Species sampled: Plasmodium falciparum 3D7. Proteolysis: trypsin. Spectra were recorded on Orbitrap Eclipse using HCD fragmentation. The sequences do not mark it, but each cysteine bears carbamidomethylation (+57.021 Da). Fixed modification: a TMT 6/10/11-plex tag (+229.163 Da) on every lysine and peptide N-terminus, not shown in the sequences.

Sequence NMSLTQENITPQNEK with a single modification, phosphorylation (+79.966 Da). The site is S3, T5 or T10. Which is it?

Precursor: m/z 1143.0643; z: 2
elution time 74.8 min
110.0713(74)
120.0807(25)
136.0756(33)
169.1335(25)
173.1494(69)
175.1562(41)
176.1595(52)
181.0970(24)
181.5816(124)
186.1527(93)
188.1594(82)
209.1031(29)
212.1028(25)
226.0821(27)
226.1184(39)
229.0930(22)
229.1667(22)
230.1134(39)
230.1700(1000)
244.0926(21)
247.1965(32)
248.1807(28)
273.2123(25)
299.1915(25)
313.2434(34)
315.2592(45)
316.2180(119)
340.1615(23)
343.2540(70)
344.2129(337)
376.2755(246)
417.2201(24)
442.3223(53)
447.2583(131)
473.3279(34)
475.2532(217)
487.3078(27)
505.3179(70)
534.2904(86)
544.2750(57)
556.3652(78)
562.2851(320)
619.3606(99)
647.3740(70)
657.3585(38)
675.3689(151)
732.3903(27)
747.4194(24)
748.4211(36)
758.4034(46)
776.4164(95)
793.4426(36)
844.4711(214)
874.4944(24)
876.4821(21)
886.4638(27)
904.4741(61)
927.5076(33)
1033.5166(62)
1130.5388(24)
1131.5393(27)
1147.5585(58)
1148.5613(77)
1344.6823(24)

The site is T10: NMSLTQENIT[Phospho]PQNEK. When tested against b5 at 776.4164, b6 at 904.4741 and b7 at 1033.5166, the placement at T10 holds and the placement at T5 does not. Ion evidence (b3 at 562.2851, b4 at 675.3689 and b5 at 776.4164) fits T10, not S3.

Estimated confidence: 99%
Annotated peaks:
* 230.1700 = whole tag
* 344.2129 = b1
* 562.2851 = b3
* 376.2755 = y1
* 475.2532 = b2
* 844.4711 = y5
* 675.3689 = b4
* 447.2583 = a2
* 316.2180 = a1
* 619.3606 = y3
* 776.4164 = b5
* 534.2904 = a3
* 1148.5613 = b8 13C
* 647.3740 = a4
* 505.3179 = y2
* 1033.5166 = b7
* 904.4741 = b6
* 1147.5585 = b8
* 544.2750 = b3-18
* 758.4034 = b5-18
* 230.1134 = int. TQ
* 226.1184 = int. PQ
* 657.3585 = b4-18
* 748.4211 = a5
* 927.5076 = y6-98
* 226.0821 = int. EN-18
* 886.4638 = b6-18
* 487.3078 = y2-18
* 1131.5393 = b8-17 13C
* 212.1028 = int. TQ-18
* 747.4194 = y4
* 1130.5388 = b8-17
* 340.1615 = int. PQN
* 244.0926 = int. EN
* 876.4821 = a6